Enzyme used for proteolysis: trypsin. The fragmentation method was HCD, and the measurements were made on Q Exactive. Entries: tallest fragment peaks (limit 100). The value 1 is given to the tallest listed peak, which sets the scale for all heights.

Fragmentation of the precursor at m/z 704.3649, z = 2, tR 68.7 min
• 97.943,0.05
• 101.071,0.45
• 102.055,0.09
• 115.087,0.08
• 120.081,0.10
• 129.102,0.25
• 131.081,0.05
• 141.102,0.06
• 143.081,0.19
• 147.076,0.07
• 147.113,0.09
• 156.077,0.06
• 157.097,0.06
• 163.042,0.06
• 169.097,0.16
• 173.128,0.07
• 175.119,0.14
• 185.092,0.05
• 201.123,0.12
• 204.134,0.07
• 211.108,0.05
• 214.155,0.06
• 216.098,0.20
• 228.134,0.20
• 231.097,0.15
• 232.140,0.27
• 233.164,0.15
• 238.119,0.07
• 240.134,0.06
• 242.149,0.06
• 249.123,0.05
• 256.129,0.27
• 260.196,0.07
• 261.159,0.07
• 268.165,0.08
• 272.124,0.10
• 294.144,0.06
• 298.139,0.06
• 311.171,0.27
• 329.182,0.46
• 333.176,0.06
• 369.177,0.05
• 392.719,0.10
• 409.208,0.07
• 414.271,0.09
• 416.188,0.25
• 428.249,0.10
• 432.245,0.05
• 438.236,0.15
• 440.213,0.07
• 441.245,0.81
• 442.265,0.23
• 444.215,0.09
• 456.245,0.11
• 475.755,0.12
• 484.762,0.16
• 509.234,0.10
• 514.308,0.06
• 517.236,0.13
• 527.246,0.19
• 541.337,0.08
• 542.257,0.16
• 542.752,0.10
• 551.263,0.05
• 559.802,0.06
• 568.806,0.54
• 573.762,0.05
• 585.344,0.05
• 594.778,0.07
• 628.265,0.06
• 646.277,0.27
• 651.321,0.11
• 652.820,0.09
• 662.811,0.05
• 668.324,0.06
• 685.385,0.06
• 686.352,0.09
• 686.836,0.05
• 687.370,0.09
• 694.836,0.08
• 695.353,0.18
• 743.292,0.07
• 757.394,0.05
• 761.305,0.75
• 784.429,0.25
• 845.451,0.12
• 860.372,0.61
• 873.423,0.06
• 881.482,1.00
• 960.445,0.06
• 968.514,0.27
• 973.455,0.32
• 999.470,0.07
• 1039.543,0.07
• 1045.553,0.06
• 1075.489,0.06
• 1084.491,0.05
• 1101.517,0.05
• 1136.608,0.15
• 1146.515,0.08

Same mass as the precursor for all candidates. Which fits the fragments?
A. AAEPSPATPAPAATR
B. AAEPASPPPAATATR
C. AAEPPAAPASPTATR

Candidate B, AAEPASPPPAATATR. b and y ions with a match: 9 for A, 15 for B and 7 for C.

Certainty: 99%
Fragment annotation: 102.06 is imm E, 115.09 is a2, 143.08 is b2, 175.12 is y1, 238.12 is internal PAS-H2O, 240.13 is internal PAA, 256.13 is internal PAS, 272.12 is b3, 298.14 is internal AEP, 369.18 is b4, 392.72 is y8^2+, 438.24 is internal PPAAT, 440.21 is b5, 441.25 is y9^2+, 475.76 is y10-H2O^2+, 484.76 is y10^2+, 509.23 is b6-H2O, 527.25 is b6, 559.80 is y12-H2O^2+, 568.81 is y12^2+, 695.35 is p-H2O^2+, 784.43 is y8, 881.48 is y9, 968.51 is y10, 1039.54 is y11, 1136.61 is y12